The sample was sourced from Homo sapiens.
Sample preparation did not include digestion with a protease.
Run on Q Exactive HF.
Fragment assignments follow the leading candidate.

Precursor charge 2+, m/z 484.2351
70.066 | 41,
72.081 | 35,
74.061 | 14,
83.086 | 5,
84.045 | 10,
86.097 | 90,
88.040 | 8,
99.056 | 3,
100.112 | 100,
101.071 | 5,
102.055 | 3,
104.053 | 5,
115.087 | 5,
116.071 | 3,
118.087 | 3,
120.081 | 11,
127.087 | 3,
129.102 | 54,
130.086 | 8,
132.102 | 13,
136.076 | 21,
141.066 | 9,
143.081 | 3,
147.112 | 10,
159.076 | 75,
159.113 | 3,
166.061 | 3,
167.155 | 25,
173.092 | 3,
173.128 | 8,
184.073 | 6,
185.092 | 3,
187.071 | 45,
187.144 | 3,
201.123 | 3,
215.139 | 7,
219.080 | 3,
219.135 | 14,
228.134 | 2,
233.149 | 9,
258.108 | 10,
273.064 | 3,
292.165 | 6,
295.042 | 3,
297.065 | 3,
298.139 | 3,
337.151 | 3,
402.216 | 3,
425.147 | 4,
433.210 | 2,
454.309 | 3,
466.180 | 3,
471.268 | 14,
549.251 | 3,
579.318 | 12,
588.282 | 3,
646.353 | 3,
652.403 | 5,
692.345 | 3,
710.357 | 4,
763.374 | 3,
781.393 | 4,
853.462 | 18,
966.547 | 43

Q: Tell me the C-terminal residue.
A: Leucine or isoleucine, written L/I.

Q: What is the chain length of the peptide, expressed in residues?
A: Residue count: 9.

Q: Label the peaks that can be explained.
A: 132.102 is y1 | 233.149 is y2 | 579.318 is y5 | 710.357 is y6 | 781.393 is y7 | 187.071 is b2 | 258.108 is b3 | 588.282 is b6 | 215.139 is y2-H2O | 433.210 is y4-H2O | 692.345 is y6-H2O | 88.040 is a1 | 159.076 is a2 | 402.216 is internal AAMK | 74.061 is imm T | 86.097 is imm L/I | 104.053 is imm M

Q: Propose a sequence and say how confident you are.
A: DAAMKAM(ox)TI 0.99

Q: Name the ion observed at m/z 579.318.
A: The peak at m/z 579.318 is assigned to y5, which represents the last 5 residues (KAMTI), charge 1+.